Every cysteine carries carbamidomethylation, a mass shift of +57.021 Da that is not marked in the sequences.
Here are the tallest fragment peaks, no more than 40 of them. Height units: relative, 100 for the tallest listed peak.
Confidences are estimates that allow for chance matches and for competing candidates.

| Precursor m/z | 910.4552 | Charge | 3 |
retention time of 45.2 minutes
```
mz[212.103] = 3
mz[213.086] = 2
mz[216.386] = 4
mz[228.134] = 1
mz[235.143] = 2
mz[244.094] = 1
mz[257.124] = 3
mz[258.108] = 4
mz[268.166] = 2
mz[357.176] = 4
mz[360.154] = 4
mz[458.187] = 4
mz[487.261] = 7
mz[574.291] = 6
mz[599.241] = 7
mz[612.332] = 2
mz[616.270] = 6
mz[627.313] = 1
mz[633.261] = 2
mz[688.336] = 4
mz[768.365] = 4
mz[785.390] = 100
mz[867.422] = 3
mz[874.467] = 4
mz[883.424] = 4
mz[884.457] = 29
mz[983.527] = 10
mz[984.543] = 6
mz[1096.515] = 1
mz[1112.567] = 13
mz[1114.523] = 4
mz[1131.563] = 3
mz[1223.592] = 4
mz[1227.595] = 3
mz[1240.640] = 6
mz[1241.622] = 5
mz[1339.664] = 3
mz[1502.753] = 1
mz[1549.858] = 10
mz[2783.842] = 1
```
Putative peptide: AANPDFPAVSSGIYVQEVVPNSPSQR [very strong]
PTMs: none
Theoretical neutral mass: 2728.3457 Da
Intensity explained: 84%
Bond coverage: 13 of 25
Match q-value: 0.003
Taxon: Mus musculus
Neutral mass: 2728.344 Da
Order not shown by the fragments: A1-N3, P4-F6, P7-V9, S10-G12, Y14-V15, P23-R26
Interpreted peaks:
| m/z | ion |
|---|---|
| 212.103 | internal NP |
| 213.086 | internal PD |
| 228.134 | internal VQ |
| 257.124 | b3 |
| 258.108 | internal QE |
| 268.166 | internal PAV |
| 357.176 | internal VQE |
| 360.154 | internal PDF |
| 487.261 | y4 |
| 574.291 | y5 |
| 599.241 | b6-17 |
| 616.270 | b6 |
| 627.313 | internal PDFPAV |
| 688.336 | y6 |
| 768.365 | y7-17 |
| 785.390 | y7 |
| 867.422 | y8-17 |
| 883.424 | b9 |
| 884.457 | y8 |
| 983.527 | y9 |
| 1096.515 | b12-18 |
| 1112.567 | y10 |
| 1114.523 | b12 |
| 1223.592 | y11-17 |
| 1227.595 | b13 |
| 1240.640 | y11 |
| 1502.753 | y13 |

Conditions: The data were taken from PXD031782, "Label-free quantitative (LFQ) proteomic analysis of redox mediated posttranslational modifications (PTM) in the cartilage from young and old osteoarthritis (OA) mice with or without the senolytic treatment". Sampled organism(s): Mus musculus. The sample: strain: C57BL/6; material: knee joint cartilage; health: osteoarthritis (anterior cruciate ligament transection). Protein cleavage by trypsin. Analysis was carried out on Q Exactive HF.